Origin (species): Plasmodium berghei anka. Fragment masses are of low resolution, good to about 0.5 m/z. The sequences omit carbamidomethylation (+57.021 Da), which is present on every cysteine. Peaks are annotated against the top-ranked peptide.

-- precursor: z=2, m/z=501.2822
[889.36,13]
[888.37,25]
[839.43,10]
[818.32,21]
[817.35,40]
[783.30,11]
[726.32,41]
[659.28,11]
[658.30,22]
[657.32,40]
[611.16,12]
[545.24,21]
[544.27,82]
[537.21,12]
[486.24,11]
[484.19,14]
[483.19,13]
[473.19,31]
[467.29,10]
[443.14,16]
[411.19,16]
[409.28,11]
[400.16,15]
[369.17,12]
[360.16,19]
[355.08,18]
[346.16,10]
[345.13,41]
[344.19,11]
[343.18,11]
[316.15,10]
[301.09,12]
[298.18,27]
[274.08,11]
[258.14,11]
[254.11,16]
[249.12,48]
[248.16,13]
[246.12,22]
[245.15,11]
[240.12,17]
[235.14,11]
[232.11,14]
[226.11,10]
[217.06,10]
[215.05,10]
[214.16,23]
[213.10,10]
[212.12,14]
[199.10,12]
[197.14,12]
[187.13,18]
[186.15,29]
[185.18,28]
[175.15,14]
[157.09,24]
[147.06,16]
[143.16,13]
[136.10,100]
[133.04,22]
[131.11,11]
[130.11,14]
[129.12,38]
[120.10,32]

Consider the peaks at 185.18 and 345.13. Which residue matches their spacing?
A gap of 159.95 fits cysteine (C) with carbamidomethylation, residue mass 160.03.

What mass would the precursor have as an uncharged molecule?
1000.550 Da, obtained as 2 × (m/z − 1.00728).

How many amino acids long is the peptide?
It contains 9 residues.

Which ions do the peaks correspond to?
544.27	y5
345.13	b3
657.32	y6
817.35	y7
473.19	y4
185.18	b2
888.37	y8
157.09	a2 or y1-H2O
658.30	y6 13C
545.24	y5 13C
818.32	y7 13C
360.16	y3
175.15	y1
889.36	y8 13C
409.28	y7++

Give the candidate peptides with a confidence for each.
IACIAIANR
Match probability: 99%
Runners-up: none found

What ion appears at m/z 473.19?
The ion y4 gives the peak at m/z 473.19; it corresponds to the last 4 residues (IANR), charge 1+.

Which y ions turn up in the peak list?
y1, y3, y4, y5, y6, y7 and y8.

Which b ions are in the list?
b2 and b3.